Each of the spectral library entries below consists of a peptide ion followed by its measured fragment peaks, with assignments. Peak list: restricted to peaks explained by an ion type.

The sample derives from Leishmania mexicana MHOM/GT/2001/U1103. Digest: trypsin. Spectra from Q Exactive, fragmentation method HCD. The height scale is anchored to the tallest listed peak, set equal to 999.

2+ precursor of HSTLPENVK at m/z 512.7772
```text
197.104[171] (a2)
207.088[354] (b2-H2O)
225.098[908] (b2)
246.181[223] (y2)
308.136[186] (b3-H2O)
326.146[139] (b3)
341.145[973] (int(PEN))
360.223[266] (y3)
411.235[151] (a4)
421.220[439] (b4-H2O)
439.229[595] (b4)
440.216[334] (int(PENV))
504.264[168] (p-NH3++)
569.292[160] (y5-NH3)
586.320[999] (y5)
647.319[130] (b6-H2O)
665.326[316] (b6)
699.400[147] (y6)
779.375[473] (b7)
887.484[309] (y8)
```
P(correct): 99%

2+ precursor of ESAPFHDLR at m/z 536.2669
```text
189.087[88] (a2)
199.071[259] (b2-H2O)
217.082[82] (b2)
217.134[213] (int(PF-CO))
245.128[49] (int(PF))
253.093[156] (int(HD))
270.108[63] (b3-H2O)
270.648[122] (y4++)
271.177[53] (y2-NH3)
285.134[53] (int(FH))
288.203[999] (y2)
344.181[51] (y5++)
382.188[58] (int(PFH))
392.708[158] (y6++)
400.162[52] (int(FHD))
403.230[164] (y3)
497.213[170] (int(PFHD))
523.260[53] (y4-NH3)
540.287[402] (y4)
687.358[385] (y5)
767.386[58] (y6-NH3)
784.411[629] (y6)
855.445[95] (y7)
942.484[44] (y8)
```
P(correct): 99%

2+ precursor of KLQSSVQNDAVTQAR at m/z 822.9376
```text
224.175[74] (b2-H2O)
225.158[39] (b2-NH3)
230.112[55] (int(TQ))
242.149[103] (int(LQ))
242.186[81] (b2)
246.155[88] (y2)
352.235[223] (b3-H2O)
353.219[63] (b3-NH3)
370.243[107] (b3)
439.262[52] (b4-H2O)
475.263[310] (y4)
574.330[204] (y5)
645.368[921] (y6)
760.394[255] (y7)
874.427[391] (y8)
985.458[98] (y9-NH3)
1002.499[674] (y9)
1101.565[493] (y10)
1170.610[87] (b11)
1188.597[499] (y11)
1258.611[97] (y12-NH3)
1275.633[999] (y12)
1386.661[203] (y13-NH3)
1403.676[445] (y13)
1516.764[312] (y14)
```
P(correct): 99%

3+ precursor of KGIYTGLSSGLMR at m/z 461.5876
```text
186.124[54] (b2)
214.082[82] (int(SSG-H2O))
232.092[63] (int(SSG))
237.123[47] (int(YT-CO))
247.108[45] (int(YT-H2O))
258.144[143] (int(GLS))
265.118[53] (int(YT))
271.213[47] (a3)
281.197[66] (b3-H2O)
289.132[271] (y2-NH3)
299.207[145] (b3)
306.159[298] (y2)
345.176[48] (int(GLSS))
402.214[57] (y3-NH3)
419.244[193] (y3)
435.223[63] (int(GIYT))
459.238[64] (y4-NH3)
476.265[790] (y4)
546.274[46] (y5-NH3)
563.297[780] (y5)
592.345[117] (a6)
602.330[208] (b6-H2O)
620.339[623] (b6)
632.315[99] (y6-H2O)
633.307[55] (y6-NH3)
650.328[999] (y6)
705.429[92] (a7)
715.410[62] (b7-H2O)
733.426[145] (b7)
763.415[42] (y7)
802.428[87] (y8-H2O)
820.435[70] (y8)
```
P(correct): 99%